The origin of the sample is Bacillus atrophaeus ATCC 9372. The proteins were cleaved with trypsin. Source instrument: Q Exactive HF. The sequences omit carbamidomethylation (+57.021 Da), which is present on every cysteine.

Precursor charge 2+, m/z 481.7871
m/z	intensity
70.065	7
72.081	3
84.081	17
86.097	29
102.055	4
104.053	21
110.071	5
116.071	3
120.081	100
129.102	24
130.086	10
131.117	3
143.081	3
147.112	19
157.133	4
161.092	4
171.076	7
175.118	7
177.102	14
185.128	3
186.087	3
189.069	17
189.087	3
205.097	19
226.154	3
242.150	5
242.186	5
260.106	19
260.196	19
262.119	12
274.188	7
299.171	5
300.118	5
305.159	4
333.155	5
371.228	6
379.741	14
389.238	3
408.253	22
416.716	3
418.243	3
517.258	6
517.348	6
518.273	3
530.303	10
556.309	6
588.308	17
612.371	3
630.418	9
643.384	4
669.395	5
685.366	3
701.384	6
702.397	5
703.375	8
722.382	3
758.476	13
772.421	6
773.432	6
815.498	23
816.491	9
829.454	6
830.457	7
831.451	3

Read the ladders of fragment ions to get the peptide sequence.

With a charge of 2+, the precursor at m/z 481.7871 amounts to 961.560 Da as a neutral molecule.

y series (read from the C-terminus; start 19.018, water plus a proton):
y1 147.112: +128.094 = K
y2 260.196: +113.084 = L/I
y3 389.238: +129.042 = E
y5 630.418: +241.180 = maybe K + L/I; order not shown
y? 758.476: +128.058 = maybe Q, or A + G; order not shown
y? 815.498: +57.022 = G
Mass difference, last y ion to MH+: 147.07 = F

b series (read from the N-terminus; start 1.007, a proton):
b2 205.097: +204.090 = maybe F + G; order not shown
b3 262.119: +57.022 = G
b4 333.155: +71.036 = A
b? 703.375: +370.220 = unidentified residues
How far from the last b ion to MH+ minus water? 241.18 = maybe K + L/I; order not shown

Together the steps give FGGA[gap 241.180]ELK, with each open stretch written as its mass. L = Leu or Ile.

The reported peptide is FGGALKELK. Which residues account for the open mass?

- LK: calculated 241.179, observed 241.180
The whole peptide comes to 961.560 Da, against 961.560 measured.

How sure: secure, 99%
Peak assignments:
147.112  y1
260.196  y2
389.238  y3
630.418  y5
758.476  y7
379.741  y7^2+
815.498  y8
408.253  y8^2+
205.097  b2
262.119  b3
333.155  b4
703.375  b7
129.102  y1-H2O
130.086  y1-NH3
242.186  y2-H2O
371.228  y3-H2O
685.366  b7-H2O
177.102  a2
305.159  a4
157.133  int AL-CO
185.128  int AL
186.087  int GGA
242.150  int GAL
299.171  int GGAL
84.081  immonium K-NH3
86.097  immonium L/I
102.055  immonium E
120.081  immonium F